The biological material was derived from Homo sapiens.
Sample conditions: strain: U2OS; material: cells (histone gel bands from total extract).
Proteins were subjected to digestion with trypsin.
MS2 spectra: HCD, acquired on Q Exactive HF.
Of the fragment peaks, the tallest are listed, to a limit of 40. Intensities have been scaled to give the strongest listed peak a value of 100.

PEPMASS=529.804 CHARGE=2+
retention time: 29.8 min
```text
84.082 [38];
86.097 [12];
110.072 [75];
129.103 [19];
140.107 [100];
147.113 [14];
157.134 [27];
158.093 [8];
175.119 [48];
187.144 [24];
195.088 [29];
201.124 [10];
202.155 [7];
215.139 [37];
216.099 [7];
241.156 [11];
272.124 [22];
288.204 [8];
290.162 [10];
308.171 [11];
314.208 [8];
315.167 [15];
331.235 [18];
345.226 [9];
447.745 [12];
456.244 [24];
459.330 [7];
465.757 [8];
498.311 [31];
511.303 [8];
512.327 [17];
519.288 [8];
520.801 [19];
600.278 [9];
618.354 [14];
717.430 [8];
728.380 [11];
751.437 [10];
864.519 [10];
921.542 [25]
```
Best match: HGLYEKK[+56.0262]K, probability 0.90
Modified residues: propionylation on K7
Molecular formula: C49H79N13O13
Calculated mass: 1057.5920 Da
Backbone bonds with an ion: 6 of 7
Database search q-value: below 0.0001
Protein: Small ribosomal subunit protein eS24 (RPS24, P62847)
Protein positions: 94-101
Species: Homo sapiens
Order not fixed by the main ion series: Y4-E5
Identified fragments:
imm K-17 84.082
imm L/I 86.097
imm H 110.072
y1-18 129.103
y1 147.113
b2 195.088
b3-18 290.162
b3 308.171
y2-17 314.208
y2 331.235
b7-18^2 447.745
y3 459.330
prec-18^2 520.801
b5 600.278
b6 728.380
y5 751.437
y6 864.519
y7 921.542